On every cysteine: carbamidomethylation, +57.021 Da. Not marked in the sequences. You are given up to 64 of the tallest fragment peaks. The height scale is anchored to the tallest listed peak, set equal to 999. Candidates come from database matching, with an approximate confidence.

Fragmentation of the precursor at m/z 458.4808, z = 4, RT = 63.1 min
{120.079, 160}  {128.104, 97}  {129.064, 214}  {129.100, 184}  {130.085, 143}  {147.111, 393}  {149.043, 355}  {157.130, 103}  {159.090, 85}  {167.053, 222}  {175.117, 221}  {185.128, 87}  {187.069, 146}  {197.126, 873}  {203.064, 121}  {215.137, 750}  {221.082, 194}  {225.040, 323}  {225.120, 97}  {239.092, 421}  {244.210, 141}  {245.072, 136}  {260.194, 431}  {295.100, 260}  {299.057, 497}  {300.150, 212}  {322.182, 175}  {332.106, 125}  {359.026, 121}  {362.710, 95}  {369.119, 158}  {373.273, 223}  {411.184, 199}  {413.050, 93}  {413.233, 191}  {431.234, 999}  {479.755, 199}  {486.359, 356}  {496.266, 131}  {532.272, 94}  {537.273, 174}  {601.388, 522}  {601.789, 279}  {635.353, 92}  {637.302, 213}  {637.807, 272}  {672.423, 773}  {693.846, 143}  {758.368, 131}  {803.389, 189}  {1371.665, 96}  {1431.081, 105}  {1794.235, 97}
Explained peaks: 175.12 = y1, 413.23 = y3, 479.76 = y7²⁺, 537.27 = y8²⁺, 601.79 = y9²⁺, 637.30 = y10²⁺, 693.85 = y11²⁺, 758.37 = b7, 120.08 = imm(F), 637.81 = y10²⁺+i
Top candidate: LSDELAEDLFREHTR, 0.90
PTMs: none
Error: +1.8 ppm
Bond coverage: 7 of 14

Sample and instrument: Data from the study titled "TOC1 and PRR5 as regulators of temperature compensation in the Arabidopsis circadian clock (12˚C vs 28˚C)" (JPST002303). Source species: Arabidopsis thaliana. The enzyme used for digestion was trypsin. Instrument used: Orbitrap Exploris 480. Fragmentation used: HCD.